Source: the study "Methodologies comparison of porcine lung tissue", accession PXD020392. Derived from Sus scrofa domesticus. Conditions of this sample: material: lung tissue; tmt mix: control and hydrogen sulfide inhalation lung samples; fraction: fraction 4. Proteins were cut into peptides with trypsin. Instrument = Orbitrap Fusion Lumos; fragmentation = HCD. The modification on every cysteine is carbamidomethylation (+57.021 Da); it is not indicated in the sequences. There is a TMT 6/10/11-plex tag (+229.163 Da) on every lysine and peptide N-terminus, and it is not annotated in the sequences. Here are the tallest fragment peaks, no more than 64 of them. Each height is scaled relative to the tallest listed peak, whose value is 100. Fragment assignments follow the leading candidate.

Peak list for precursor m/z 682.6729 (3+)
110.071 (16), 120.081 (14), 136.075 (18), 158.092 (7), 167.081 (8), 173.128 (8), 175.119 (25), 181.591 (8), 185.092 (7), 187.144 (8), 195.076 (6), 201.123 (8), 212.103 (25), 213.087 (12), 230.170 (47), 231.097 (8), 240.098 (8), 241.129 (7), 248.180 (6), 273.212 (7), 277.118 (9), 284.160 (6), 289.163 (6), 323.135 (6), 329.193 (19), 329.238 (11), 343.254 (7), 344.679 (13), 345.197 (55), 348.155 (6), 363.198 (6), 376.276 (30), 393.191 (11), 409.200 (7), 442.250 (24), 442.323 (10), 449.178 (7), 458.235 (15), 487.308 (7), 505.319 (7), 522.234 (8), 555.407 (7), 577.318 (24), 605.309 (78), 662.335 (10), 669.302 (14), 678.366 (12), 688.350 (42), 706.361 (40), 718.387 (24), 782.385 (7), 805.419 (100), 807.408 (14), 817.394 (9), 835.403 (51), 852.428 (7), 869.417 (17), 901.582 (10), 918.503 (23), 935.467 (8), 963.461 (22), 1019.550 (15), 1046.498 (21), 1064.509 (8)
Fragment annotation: y1+ at 175.12; y3+ at 393.19; y4+ at 522.23; y5+ at 669.30; y6+ at 782.39; y7+ at 869.42; b1+ at 345.20; b2+ at 442.25; b3+ at 605.31; b4+ at 706.36; b5+ at 835.40; b6+ at 963.46; b7+ at 1064.51; y1-NH3+ at 158.09; y3-CH4SO+ at 329.19; y4-CH4SO+ at 458.24; y6-CH4SO+ at 718.39; y7-CH4SO+ at 805.42; y8-CH4SO+ at 918.50; y9-CH4SO+ at 1019.55; b4-H2O+ at 688.35; b5-H2O+ at 817.39; b7-H2O+ at 1046.50; a3+ at 577.32; a4+ at 678.37; a5+ at 807.41; a6+ at 935.47; internal IS-CO at 173.13; internal IS at 201.12; internal TE-H2O at 213.09; internal TE at 231.10; internal FE at 277.12; internal FEA at 348.16; Imm-F at 120.08; Imm-Y at 136.08; tag ion at 230.17
Proposed peptide: DPYTEQTISLFEAM[Oxidation]R
Match confidence: 99%
PTMs: oxidation on M14
Elemental formula: C87[13C]4H141N20[15N]O30S
Backbone bonds with an ion: 13 of 14
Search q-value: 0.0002
Observed mass: 2044.997 Da
Stretches of unproven order: A13-M14